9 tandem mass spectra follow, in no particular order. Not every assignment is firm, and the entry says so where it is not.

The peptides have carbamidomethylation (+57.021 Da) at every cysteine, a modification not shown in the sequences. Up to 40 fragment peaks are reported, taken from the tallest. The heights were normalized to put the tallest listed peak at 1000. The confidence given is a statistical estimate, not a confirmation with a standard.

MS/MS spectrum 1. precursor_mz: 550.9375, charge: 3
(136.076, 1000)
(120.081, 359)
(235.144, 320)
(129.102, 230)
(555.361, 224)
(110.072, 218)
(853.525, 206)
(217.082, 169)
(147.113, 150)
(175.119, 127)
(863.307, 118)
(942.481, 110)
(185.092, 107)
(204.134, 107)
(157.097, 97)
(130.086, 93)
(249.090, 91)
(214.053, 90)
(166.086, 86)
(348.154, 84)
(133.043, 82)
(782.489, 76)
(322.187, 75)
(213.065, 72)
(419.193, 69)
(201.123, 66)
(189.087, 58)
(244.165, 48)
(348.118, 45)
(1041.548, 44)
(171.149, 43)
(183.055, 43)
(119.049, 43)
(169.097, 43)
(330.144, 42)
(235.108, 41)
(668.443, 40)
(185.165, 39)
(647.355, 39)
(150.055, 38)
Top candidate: YVSEMVGTHGCLLGK (90%)
Modified residues: only the fixed ones | Elemental formula: C71H115N19O22S2 | Calculated mass: 1649.7905 Da | Bond coverage: 5 of 14 | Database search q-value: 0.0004 | Residues the ladder does not order: Y1-M5, G7-H9, G10-L13
Peak labels:
- H immonium, 110.072
- y1-18, 129.102
- y1-17, 130.086
- C(cam) immonium, 133.043
- Y immonium, 136.076
- y1, 147.113
- int(VG), 157.097
- int(SE-28), 189.087
- y2, 204.134
- int(SE), 217.082
- a2, 235.144
- y6, 647.355
- y9, 942.481
- y10, 1041.548

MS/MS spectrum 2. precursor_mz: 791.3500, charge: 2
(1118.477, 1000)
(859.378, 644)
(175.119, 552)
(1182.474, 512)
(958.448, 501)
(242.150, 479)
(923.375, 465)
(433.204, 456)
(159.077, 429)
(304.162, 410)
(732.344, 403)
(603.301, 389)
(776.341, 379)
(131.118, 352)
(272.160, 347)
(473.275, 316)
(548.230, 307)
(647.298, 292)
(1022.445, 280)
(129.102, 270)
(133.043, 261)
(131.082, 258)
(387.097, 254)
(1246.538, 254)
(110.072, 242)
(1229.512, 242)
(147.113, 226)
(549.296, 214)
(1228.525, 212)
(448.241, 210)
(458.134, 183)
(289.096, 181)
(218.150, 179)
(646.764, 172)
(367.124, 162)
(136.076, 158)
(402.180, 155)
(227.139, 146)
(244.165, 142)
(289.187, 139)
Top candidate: SALQCVM[+15.9949]EVDEER (99%)
Modified residues: oxidation on M7 | Elemental formula: C62H104N18O26S2 | Calculated mass: 1580.6811 Da | Bond coverage: 11 of 12 | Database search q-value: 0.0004 | Residues the ladder does not order: S1-A2
Peak labels:
- a2, 131.082
- C(cam) immonium, 133.043
- b2, 159.077
- y1, 175.119
- a3, 244.165
- b3, 272.160
- y2, 304.162
- int(LQC), 402.180
- y3, 433.204
- y4, 548.230
- y10-18^2, 646.764
- y5, 647.298
- y6, 776.341
- y7-64, 859.378
- y7, 923.375
- y8-64, 958.448
- y8, 1022.445
- y9-64, 1118.477
- y9, 1182.474
- y10-64, 1246.538

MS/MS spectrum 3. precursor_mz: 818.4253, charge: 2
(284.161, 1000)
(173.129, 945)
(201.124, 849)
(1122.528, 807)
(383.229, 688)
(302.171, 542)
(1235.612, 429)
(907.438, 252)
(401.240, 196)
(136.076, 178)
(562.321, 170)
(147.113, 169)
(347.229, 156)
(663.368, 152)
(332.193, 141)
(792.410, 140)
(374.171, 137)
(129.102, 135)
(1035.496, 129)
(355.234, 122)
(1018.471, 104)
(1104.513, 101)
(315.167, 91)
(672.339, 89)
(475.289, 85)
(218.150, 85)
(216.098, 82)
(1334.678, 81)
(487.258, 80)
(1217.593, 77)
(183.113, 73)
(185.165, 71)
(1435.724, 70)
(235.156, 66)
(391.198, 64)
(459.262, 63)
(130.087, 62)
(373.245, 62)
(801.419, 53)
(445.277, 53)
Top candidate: SITVISQDETSQSLK (99%)
Modified residues: none | Elemental formula: C68H118N18O28 | Calculated mass: 1634.8363 Da | Bond coverage: 12 of 14 | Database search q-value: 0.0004 | Residues the ladder does not order: S1-I2, S13-L14
Peak labels:
- y1-18, 129.102
- y1-17, 130.087
- y1, 147.113
- a2, 173.129
- b2-18, 183.113
- b2, 201.124
- int(SQ), 216.098
- b3-18, 284.161
- b3, 302.171
- y3, 347.229
- a4, 373.245
- b4-18, 383.229
- b4, 401.240
- y4, 475.289
- y5, 562.321
- y6, 663.368
- y7, 792.410
- y8, 907.438
- y9-17, 1018.471
- y9, 1035.496
- y10-18, 1104.513
- y10, 1122.528
- y11-18, 1217.593
- y11, 1235.612
- y12, 1334.678
- y13, 1435.724

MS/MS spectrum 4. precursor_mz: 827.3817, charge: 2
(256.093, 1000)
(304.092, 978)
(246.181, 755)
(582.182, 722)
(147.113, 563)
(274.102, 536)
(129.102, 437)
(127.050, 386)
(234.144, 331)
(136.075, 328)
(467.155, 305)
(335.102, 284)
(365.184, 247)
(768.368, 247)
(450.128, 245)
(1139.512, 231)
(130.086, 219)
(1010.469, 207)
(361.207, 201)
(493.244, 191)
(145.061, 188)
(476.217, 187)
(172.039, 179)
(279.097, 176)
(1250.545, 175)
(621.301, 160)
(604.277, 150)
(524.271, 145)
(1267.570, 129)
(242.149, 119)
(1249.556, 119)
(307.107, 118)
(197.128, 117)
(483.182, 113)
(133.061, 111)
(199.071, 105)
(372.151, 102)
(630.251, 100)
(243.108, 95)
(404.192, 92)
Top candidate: GSEIQENQFQQMSK (99%)
Modified residues: none | Elemental formula: C68H108N20O26S | Calculated mass: 1652.7464 Da | Bond coverage: 11 of 13 | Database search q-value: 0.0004 | Residues the ladder does not order: G1-S2, N7-Q8
Peak labels:
- b2-18, 127.050
- y1-18, 129.102
- y1-17, 130.086
- b2, 145.061
- y1, 147.113
- y2, 234.144
- int(IQ), 242.149
- int(NQ), 243.108
- b3-18, 256.093
- b3, 274.102
- y3, 365.184
- int(QEN), 372.151
- int(QFQ), 404.192
- y4-17, 476.217
- y4, 493.244
- y5-17, 604.277
- y5, 621.301
- y6, 768.368
- y8, 1010.469
- y9, 1139.512
- y10-18, 1249.556
- y10-17, 1250.545
- y10, 1267.570

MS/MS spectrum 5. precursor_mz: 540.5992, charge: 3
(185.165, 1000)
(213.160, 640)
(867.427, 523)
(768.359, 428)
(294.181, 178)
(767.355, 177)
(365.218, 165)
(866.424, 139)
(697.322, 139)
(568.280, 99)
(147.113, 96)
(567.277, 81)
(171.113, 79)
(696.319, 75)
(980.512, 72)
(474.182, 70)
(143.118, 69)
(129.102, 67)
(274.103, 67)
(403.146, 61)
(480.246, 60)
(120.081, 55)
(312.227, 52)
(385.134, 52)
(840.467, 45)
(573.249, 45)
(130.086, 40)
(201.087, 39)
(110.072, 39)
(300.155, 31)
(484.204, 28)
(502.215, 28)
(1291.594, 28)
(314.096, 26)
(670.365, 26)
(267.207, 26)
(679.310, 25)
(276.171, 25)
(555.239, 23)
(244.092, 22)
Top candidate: EM[+15.9949]TAM[+15.9949]ALGLAHSLSR (50%); else EQESTGDLKIDEQK (10%)
The evidence is split between these peptides.
Peak labels for the first candidate:
- H immonium, 110.072
- y6, 670.365
- y8, 840.467

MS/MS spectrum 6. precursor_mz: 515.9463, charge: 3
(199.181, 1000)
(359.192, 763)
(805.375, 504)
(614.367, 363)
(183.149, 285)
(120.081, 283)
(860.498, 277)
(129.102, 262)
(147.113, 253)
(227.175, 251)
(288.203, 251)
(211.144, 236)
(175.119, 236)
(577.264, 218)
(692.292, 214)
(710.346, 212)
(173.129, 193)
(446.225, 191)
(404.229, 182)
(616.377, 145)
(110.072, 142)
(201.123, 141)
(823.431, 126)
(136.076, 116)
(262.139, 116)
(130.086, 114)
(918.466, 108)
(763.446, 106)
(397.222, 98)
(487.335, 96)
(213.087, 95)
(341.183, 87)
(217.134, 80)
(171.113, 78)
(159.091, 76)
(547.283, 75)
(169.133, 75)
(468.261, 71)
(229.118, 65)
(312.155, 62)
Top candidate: TPVDTATPFEALKR (90%)
Modified residues: none | Elemental formula: C69H112N18O22 | Calculated mass: 1544.8199 Da | Bond coverage: 5 of 13 | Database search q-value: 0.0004 | Residues the ladder does not order: T1-T7, A11-K13
Peak labels:
- F immonium, 120.081
- a2, 171.113
- y1, 175.119
- y4, 487.335
- y5, 616.377
- y6, 763.446
- y7, 860.498

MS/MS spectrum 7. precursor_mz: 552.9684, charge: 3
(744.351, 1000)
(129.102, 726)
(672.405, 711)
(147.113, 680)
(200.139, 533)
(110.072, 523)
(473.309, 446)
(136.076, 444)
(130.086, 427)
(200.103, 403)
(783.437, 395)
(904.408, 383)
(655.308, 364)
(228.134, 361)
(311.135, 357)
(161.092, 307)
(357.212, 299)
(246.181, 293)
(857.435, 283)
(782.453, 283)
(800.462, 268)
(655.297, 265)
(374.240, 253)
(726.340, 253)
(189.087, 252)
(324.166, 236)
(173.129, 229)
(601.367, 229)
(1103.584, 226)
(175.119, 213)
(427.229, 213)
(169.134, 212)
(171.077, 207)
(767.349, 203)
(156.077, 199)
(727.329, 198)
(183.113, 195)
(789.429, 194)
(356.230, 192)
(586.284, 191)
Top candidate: KAEQESALQAQVQVK (99%)
Modified residues: none | Elemental formula: C70H121N21O25 | Calculated mass: 1655.8842 Da | Bond coverage: 10 of 14 | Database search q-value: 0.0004 | Residues the ladder does not order: K1-A2, E3-E5, S6-A7
Peak labels:
- y1-18, 129.102
- y1-17, 130.086
- y1, 147.113
- b2-17, 183.113
- int(QA), 200.103
- b2, 200.139
- int(QV), 228.134
- y2, 246.181
- y3-18, 356.230
- y3-17, 357.212
- y3, 374.240
- int(QAQV), 427.229
- y4, 473.309
- b5, 586.284
- y5, 601.367
- b6-18, 655.308
- y6, 672.405
- b7-18, 726.340
- b7-17, 727.329
- b7, 744.351
- y7-17, 783.437
- y7, 800.462
- b8, 857.435

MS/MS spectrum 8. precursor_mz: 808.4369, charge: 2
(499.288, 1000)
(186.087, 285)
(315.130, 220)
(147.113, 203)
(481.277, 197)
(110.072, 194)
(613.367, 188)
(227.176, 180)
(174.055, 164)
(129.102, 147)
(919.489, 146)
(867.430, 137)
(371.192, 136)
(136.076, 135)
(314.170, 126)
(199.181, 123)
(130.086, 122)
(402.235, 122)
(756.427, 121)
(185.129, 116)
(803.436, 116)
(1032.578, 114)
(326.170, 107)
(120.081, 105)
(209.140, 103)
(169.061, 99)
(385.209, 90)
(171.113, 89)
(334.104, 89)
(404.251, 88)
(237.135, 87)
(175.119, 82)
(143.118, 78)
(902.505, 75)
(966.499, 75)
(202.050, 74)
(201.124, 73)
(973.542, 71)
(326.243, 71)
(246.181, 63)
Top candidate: GQEVAVIYGSLPPGTK (99%)
Modified residues: none | Elemental formula: C73H118N18O23 | Calculated mass: 1614.8617 Da | Bond coverage: 8 of 15 | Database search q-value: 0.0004 | Residues the ladder does not order: G1-Q2, V4-V6, G9-L11, P13-T15
Peak labels:
- y1-18, 129.102
- y1-17, 130.086
- Y immonium, 136.076
- int(VA-28), 143.118
- y1, 147.113
- b2-17, 169.061
- int(VA), 171.113
- b2, 186.087
- int(SL), 201.124
- b3, 315.130
- y4-17, 385.209
- y4, 402.235
- y5-18, 481.277
- y5, 499.288
- y8, 756.427
- y9, 919.489
- y10, 1032.578

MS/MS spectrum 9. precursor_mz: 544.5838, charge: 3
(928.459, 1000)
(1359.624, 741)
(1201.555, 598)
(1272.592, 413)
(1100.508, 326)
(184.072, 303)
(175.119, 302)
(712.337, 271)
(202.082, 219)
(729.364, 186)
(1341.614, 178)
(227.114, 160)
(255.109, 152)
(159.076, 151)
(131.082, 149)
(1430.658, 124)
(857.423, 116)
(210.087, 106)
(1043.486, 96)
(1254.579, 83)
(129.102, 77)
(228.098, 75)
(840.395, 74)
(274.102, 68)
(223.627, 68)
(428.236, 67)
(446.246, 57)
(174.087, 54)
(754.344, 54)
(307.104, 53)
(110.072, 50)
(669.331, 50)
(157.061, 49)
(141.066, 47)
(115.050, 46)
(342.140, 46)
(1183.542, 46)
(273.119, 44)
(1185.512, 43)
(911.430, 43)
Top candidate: GGSASATGDAGAPADRDR (99%)
Modified residues: none | Elemental formula: C62H102N24O28 | Calculated mass: 1630.7295 Da | Bond coverage: 12 of 17 | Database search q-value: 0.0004 | Residues the ladder does not order: G11-A12, P13-D15, R16-D17
Peak labels:
- b2, 115.050
- int(SA-28), 131.082
- int(SA-18), 141.066
- int(SA), 159.076
- a3, 174.087
- y1, 175.119
- b3-18, 184.072
- b3, 202.082
- y3^2, 223.627
- b4-18, 255.109
- b4, 273.119
- int(TGD), 274.102
- b5-18, 342.140
- y3-18, 428.236
- y3, 446.246
- y6-17, 712.337
- y6, 729.364
- y8-17, 840.395
- y8, 857.423
- y9-17, 911.430
- y9, 928.459
- y10, 1043.486
- y11, 1100.508
- y12-18, 1183.542
- y12, 1201.555
- y13-18, 1254.579
- y13, 1272.592
- y14-18, 1341.614
- y14, 1359.624
- y15, 1430.658

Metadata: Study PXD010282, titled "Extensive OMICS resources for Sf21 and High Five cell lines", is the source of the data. Organisms in this study: Spodoptera frugiperda and Trichoplusia ni. The digesting enzyme was trypsin. Processing: isotope clusters collapsed and converted to charge 1; other peaks left as measured.